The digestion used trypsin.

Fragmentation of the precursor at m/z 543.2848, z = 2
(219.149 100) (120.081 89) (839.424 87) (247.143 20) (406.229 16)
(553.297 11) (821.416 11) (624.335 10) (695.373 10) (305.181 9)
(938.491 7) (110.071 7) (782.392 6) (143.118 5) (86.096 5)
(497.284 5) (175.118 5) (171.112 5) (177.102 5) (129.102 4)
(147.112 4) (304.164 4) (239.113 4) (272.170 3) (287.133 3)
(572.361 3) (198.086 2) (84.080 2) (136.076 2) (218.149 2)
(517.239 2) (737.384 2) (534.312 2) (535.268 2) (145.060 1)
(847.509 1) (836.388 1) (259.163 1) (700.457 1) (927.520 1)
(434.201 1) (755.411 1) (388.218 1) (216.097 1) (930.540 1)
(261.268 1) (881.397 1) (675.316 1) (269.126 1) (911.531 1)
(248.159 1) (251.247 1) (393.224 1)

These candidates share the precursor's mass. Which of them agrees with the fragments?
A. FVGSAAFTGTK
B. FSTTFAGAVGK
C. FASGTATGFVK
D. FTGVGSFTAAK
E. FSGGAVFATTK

A, peptide FVGSAAFTGTK. Matched b and y fragment ions: 11 for A, 2 for B, 2 for C, 4 for D and 3 for E.

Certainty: confident, 99%
Marked peaks:
| m/z | ion |
|---|---|
| 219.149 | a2 |
| 120.081 | imm F |
| 839.424 | y9 |
| 247.143 | b2 |
| 406.229 | y4 |
| 553.297 | y5 |
| 821.416 | y9-H2O |
| 624.335 | y6 |
| 695.373 | y7 |
| 305.181 | y3 |
| 938.491 | y10 |
| 129.102 | y1-H2O |
| 147.112 | y1 |
| 304.164 | b3 |
| 287.133 | internal GSAA |
| 198.086 | internal GSA-H2O |
| 84.080 | imm K-NH3 |
| 145.060 | internal GS |
| 388.218 | y4-H2O |
| 216.097 | internal GSA |
| 248.159 | y2 |